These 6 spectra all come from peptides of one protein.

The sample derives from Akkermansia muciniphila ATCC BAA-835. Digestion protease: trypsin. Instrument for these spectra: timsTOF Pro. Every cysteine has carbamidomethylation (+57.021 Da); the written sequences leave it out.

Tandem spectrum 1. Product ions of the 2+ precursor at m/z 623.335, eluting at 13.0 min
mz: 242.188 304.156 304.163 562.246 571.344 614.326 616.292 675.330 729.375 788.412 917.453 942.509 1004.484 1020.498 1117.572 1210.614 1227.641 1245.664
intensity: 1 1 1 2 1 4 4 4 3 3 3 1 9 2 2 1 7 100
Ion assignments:
304.163,y2
562.246,y4
675.330,y5
788.412,y6
917.453,y7
1004.484,y8
1117.572,y9
242.188,b2
571.344,b5
942.509,b8
614.326,prec-H2O^2
1245.664,prec
ID: KLSEILEEER (99%)

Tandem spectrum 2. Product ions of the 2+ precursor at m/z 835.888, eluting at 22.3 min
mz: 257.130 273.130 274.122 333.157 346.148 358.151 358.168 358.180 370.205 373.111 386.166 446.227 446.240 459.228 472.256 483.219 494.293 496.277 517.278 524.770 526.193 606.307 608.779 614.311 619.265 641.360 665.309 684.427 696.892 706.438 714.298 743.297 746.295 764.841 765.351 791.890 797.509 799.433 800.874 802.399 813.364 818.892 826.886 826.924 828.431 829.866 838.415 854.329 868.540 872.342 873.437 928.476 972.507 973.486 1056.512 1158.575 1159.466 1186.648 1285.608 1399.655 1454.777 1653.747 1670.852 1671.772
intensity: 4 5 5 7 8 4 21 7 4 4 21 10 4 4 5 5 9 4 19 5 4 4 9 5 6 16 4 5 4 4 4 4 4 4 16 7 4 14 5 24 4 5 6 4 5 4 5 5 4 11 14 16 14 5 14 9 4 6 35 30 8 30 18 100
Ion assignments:
494.293,y4
641.360,y5
799.433,y7
928.476,y8
1285.608,y11
1399.655,y12
764.841,y13^2
386.166,b4
483.219,b5
743.297,b7
872.342,b8
854.329,b8-H2O
1159.466,b11-H2O
358.168,a4
826.886,prec-H2O^2
ID: AAENPMEEASFSFLK (99%)

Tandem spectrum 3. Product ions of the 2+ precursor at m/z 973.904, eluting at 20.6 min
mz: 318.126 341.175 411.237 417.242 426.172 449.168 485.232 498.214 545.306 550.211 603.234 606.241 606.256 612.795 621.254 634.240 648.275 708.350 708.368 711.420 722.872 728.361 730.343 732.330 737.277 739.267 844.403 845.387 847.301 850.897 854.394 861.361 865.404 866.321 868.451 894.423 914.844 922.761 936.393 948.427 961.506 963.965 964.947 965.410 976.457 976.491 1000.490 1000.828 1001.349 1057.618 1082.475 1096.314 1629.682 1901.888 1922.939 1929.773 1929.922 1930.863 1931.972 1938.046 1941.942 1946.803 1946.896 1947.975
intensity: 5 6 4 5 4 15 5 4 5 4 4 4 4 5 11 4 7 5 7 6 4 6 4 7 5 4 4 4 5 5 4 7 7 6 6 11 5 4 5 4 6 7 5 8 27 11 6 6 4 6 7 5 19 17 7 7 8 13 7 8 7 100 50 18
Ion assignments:
417.242,y3
545.306,y4
708.368,y5
894.423,y7
1082.475,y9
1629.682,y14
318.126,b2
449.168,b3
550.211,b4
621.254,b5
603.234,b5-H2O
847.301,b7-H2O
965.410,prec-NH3^2
1946.803,prec
ID: MWMTADEMGDAYQELR (99%)

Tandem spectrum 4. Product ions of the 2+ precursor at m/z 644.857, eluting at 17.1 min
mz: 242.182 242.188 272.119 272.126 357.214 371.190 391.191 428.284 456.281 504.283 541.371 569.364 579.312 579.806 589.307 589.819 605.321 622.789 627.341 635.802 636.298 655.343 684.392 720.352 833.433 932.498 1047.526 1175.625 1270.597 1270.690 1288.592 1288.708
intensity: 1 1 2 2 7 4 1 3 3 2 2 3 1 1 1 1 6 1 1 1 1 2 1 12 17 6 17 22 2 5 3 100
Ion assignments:
391.191,y3
504.283,y4
605.321,y5
720.352,y6
833.433,y7
932.498,y8
1047.526,y9
1175.625,y10
242.188,b2
357.214,b3
456.281,b4
569.364,b5
684.392,b6
579.312,y10-H2O^2
579.806,y10-NH3^2
428.284,a4
541.371,a5
1288.708,prec
ID: IKDVLDTLTDR (99%)

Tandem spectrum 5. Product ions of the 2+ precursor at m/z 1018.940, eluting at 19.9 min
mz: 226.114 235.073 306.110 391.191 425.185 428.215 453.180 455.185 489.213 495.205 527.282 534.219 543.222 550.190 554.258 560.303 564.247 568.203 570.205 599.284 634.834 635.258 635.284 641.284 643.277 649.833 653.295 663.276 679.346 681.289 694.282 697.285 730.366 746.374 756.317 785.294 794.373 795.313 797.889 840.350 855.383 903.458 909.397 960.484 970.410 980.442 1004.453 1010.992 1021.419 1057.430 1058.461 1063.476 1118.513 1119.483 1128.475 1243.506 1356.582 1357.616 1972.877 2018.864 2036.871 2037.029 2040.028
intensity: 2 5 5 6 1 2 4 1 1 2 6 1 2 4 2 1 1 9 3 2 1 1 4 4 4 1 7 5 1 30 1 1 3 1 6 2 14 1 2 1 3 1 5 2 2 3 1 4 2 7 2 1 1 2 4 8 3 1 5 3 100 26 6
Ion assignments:
391.191,y3
554.258,y4
641.284,y5
756.317,y6
855.383,y7
970.410,y8
1057.430,y9
1128.475,y10
1243.506,y11
1356.582,y12
235.073,b2
306.110,b3
453.180,b4
568.203,b5
681.289,b6
794.373,b7
909.397,b8
980.442,b9
550.190,b5-H2O
663.276,b6-H2O
425.185,a4
653.295,a6
2036.871,prec
ID: SM[+15.9949]AFDIIDASDVDSYTDR (99%)

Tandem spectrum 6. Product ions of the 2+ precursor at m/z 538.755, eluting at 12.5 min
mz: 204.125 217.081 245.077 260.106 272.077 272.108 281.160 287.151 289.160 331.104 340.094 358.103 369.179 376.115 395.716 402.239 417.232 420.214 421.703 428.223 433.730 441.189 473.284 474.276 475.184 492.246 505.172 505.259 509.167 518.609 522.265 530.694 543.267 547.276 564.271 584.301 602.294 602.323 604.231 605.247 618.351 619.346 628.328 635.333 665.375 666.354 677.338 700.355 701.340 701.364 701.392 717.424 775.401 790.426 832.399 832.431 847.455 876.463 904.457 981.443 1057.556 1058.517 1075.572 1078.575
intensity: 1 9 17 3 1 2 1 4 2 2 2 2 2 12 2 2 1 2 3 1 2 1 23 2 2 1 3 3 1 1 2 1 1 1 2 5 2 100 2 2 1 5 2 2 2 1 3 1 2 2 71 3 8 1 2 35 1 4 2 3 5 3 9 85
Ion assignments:
402.239,y3
473.284,y4
602.323,y5
701.392,y6
832.431,y7
245.077,b2
376.115,b3
475.184,b4
604.231,b5
358.103,b3-H2O
217.081,a2
ID: DEMVEANLR (99%)

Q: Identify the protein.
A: RNA polymerase sigma factor SigA (sigA, B2UM02).

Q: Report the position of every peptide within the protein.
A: KLSEILEEER (131-140), SMAFDIIDASDVDSYTDR (202-219), MWMTADEMGDAYQELR (423-438), DEMVEANLR (449-457), AAENPMEEASFSFLK (599-613), IKDVLDTLTDR (616-626).

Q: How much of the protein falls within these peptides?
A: 79 of 688 amino acid residues (11%).